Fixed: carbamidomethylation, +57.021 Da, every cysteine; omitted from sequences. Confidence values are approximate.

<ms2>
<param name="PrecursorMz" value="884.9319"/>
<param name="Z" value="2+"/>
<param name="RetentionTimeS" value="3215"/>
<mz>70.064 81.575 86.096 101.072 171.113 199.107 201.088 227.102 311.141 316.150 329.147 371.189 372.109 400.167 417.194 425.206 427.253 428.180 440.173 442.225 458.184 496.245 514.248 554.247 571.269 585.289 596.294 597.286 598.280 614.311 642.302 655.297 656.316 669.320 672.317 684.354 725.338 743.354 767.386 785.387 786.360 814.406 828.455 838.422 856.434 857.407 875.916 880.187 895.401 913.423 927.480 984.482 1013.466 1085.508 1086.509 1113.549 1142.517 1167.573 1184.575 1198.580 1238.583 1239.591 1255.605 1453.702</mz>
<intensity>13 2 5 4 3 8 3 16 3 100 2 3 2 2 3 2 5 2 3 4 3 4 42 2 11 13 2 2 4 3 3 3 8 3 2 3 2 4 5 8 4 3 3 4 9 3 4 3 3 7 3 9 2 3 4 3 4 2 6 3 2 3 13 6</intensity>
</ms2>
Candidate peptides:
#1 IEQAELTAGAEAAPTPEA [confident]
PTMs: none
Molecular formula: C75H121N19O30
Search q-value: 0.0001
Organism: Haloferax mediterranei
Assignments:
mz,ion
316.150,y3
417.194,y4
514.248,y5
585.289,y6
656.316,y7
913.423,y10
1085.508,y12
1198.580,y13
371.189,b3
442.225,b4
571.269,b5
684.354,b6
785.387,b7
856.434,b8
984.482,b10
1113.549,b11
1184.575,b12
1255.605,b13
1453.702,b15
201.088,y2-18
496.245,y5-18
895.401,y10-18
425.206,b4-17
554.247,b5-17
767.386,b7-18
838.422,b8-18
1238.583,b13-17
875.916,p-18^2
171.113,PT-28 internal
199.107,PT internal
227.102,PE internal
458.184,EQAE internal
70.064,imm P
86.096,imm L/I
101.072,imm Q
1239.591,b13-17 M+1

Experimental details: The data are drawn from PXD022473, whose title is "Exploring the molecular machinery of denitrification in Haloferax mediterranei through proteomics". Species sampled: Haloferax mediterranei ATCC 33500. Digestion was done with trypsin. Tandem mass spectra were obtained by CID.